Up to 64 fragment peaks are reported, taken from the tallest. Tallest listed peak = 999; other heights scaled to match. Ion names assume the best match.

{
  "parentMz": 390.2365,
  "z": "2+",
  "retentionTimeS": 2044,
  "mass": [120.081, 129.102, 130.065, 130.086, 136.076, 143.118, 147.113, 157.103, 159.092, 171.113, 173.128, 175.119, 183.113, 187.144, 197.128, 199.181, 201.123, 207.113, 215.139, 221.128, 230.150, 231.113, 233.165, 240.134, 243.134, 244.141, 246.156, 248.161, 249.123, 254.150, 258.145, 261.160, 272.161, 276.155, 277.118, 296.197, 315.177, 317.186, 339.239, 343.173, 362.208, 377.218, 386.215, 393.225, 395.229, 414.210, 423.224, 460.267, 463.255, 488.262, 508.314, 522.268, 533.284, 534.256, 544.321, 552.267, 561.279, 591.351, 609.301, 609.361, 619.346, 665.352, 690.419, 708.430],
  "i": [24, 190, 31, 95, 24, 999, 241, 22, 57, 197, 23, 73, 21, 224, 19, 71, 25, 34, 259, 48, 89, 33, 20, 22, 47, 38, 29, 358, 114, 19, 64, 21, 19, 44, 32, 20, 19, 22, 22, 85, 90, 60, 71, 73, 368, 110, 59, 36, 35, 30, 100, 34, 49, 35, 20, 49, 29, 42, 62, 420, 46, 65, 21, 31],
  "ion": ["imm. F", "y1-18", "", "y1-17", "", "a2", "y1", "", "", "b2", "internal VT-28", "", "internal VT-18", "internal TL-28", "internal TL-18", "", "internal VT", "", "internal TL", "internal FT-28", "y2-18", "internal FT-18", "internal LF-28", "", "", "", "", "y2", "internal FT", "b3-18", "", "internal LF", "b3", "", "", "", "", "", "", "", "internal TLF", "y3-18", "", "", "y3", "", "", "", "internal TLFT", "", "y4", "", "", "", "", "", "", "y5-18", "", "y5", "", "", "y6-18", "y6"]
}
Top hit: AVTLFTK
Assignment confidence: firm, 99%
Runners-up: none close
Modified residues: none
Molecular formula: C37H62N8O10
Matched intensity: 73%
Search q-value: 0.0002
Protein's organism: Sulfurospirillum multivorans
Observed mass: 778.458 Da
Stretches of unproven order: none

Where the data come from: The study's record names Sulfurospirillum multivorans and Sulfurospirillum cavolei NBRC 109482. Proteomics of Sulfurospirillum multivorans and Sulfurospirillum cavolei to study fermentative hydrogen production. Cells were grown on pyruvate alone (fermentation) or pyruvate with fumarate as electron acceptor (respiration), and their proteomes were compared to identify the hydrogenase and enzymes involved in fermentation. Experimental condition: material: cells; extract: crude extract, short SDS gel cleanup. Enzyme: trypsin. Fragmentation was carried out by HCD, with Orbitrap Fusion as the instrument.